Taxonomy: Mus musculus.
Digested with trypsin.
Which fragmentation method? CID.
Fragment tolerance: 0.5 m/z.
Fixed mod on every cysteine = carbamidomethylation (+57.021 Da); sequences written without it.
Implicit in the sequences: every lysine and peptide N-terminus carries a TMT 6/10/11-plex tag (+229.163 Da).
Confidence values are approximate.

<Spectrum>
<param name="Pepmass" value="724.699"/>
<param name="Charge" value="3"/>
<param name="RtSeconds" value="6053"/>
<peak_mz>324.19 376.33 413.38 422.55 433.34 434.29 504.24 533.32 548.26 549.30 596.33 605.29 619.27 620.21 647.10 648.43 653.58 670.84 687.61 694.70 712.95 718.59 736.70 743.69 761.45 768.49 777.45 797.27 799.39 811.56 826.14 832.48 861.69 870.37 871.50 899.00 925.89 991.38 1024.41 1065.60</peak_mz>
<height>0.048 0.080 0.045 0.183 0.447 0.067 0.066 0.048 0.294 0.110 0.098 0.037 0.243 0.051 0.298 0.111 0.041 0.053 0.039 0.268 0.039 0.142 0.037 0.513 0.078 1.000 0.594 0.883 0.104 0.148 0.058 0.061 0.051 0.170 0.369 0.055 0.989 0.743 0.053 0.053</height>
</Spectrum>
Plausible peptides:
#1 VSDFGQMASGMNVDAGK: 90%
Formula: C86[13C]8H152N22[15N]2O30S2
Monoisotopic mass: 2171.0757 Da
Matched intensity: 36%
Bonds covered: 8 of 16
Organism: Mus musculus
Neutral mass: 2171.075 Da
Order not shown by the fragments: V1-A8, S9-G10
Identified fragments:
m/z 376.33: y1
m/z 433.34: y2
m/z 434.29: y2 iso1
m/z 504.24: y3
m/z 533.32: b8 2+
m/z 596.33: b10-H2O 2+
m/z 605.29: b10 2+
m/z 619.27: y4
m/z 620.21: y4 iso1
m/z 670.84: b11 2+
m/z 718.59: y5
m/z 768.49: b13-H2O 2+
m/z 777.45: b13 2+
m/z 826.14: b14-H2O 2+
m/z 832.48: y6
m/z 899.00: b16 2+
m/z 1065.60: b8